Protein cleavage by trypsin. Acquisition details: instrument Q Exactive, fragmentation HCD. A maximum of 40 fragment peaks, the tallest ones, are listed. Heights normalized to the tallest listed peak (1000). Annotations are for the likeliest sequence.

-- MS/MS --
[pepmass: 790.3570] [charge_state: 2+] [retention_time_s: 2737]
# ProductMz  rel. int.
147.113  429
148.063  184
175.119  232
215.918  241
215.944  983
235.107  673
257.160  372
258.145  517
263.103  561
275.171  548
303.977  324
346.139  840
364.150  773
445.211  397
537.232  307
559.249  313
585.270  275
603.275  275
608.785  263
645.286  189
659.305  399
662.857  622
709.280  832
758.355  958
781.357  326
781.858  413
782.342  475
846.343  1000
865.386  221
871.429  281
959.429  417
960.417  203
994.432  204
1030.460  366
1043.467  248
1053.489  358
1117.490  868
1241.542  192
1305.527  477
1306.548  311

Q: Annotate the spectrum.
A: 147.11 y1 +K | 275.17 y2 +Q | 537.23 y4 +M[Oxidation]D | 709.28 y6 +GD | 846.34 y7 +H | 959.43 y8 +L | 1030.46 y9 +A | 1117.49 y10 +S | 559.25 y10^2 | 608.79 y11^2 +V | 659.31 y12^2 +T | 263.10 b2 +DF | 364.15 b3 +T | 871.43 b8 | 1043.47 b10 +GD | 1305.53 b12 +M[Oxidation]D | 257.16 y2-H2O | 258.15 y2-NH3 | 645.29 y6-CH4SO | 782.34 y7-CH4SO | 1053.49 y10-CH4SO | 346.14 b3-H2O | 445.21 b4-H2O | 603.28 b6-H2O | 1241.54 b12-CH4SO | 235.11 a2 | 758.36 prec-CH4SO^2 | 781.36 prec-H2O^2 | 781.86 prec-H2O^2 13C

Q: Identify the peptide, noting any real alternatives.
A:
1) DFTVSALHGDM[Oxidation]DQK, 99%

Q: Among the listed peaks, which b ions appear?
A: b2, b3, b8, b10 and b12.